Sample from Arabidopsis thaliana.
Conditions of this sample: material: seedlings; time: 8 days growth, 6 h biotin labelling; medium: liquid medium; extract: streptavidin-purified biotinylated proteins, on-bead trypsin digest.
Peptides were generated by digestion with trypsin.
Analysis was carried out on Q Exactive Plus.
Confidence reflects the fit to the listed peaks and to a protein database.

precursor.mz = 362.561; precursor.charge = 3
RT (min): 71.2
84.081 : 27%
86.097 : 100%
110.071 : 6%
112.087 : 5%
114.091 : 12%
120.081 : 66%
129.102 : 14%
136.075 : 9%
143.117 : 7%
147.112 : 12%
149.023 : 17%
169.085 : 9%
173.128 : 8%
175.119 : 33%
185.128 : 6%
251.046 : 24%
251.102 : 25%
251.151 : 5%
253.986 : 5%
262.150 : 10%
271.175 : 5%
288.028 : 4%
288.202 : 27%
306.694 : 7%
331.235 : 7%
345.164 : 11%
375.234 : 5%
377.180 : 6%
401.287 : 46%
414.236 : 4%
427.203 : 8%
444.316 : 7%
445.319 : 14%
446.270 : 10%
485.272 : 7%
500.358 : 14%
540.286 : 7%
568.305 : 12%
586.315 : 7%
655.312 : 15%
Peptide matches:
  KLN[Deamidated]GATVLLR: more likely than not
  KSELQVLLR: less likely
The evidence is split between these peptides.
Interpreted peaks for the first candidate: y1 at 175.119 | y2 at 288.202 | y3 at 401.287 | y4 at 500.358 | b4 at 414.236 | b5 at 485.272 | b6 at 586.315 | y2-NH3 at 271.175 | b6-H2O at 568.305 | K-NH3 immonium at 84.081 | L/I immonium at 86.097 | R-NH3 immonium at 112.087